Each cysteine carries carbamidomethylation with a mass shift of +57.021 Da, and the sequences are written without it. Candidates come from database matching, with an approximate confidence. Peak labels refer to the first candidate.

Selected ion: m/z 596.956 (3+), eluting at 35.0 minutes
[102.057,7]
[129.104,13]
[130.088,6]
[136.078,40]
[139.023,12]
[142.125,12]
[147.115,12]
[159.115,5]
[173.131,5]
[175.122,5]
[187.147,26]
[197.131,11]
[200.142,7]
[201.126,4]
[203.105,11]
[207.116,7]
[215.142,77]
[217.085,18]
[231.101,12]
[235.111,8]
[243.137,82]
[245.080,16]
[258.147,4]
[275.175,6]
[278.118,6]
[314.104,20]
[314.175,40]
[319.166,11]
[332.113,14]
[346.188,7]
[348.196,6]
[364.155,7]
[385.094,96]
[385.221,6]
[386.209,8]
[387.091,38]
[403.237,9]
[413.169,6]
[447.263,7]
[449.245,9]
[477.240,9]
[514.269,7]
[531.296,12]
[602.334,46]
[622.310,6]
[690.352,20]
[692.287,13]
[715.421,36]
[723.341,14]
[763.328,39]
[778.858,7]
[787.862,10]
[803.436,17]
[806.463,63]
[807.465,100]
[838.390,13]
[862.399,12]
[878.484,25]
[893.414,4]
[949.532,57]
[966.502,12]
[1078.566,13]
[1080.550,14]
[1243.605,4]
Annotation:
mz,ion
147.115,y1
319.166,y3
447.263,y4
690.352,y6
803.436,y7
966.502,y8
1080.550,y9
1243.605,y10
622.310,y10++
723.341,y12++
787.862,y13++
838.390,y14++
215.142,b2
129.104,y1-H2O
130.088,y1-NH3
778.858,y13-H2O++
197.131,b2-H2O
187.147,a2
314.104,internal-ESD-H2O
332.113,internal-ESD
102.057,imm. E
136.078,imm. Y
Peptide candidates:
1) ITESDYNYINEKGDK: 0.99
Modified residues: none | Calculated mass: 1787.8214 Da | Matched intensity: 29% | Source protein: Extracellular electron transfer flavoprotein PplA (pplA, A0AAW9K6Z1) | Residues: 94-108 | Protein's organism: Carnobacterium maltaromaticum | Stretches of unproven order: S4-D5, N10-E11, G13-D14
Likely co-fragmented peptide: IEAYLAQQQK, 2+, precursor 596.33. Ions: b2 243.137, y2 275.175, b3 314.175, y3 403.237, b4 477.240, y4 531.296, y5 602.334, y6 715.421, y7 878.484, y9 1078.566

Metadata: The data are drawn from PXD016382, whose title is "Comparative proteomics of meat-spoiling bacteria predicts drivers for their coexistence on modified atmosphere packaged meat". Recorded for this sample: material: bacterial cells; medium: meat simulation medium; time: exponential growth phase. The peptides result from digestion with trypsin. Spectra were recorded on Q Exactive HF-X using HCD fragmentation.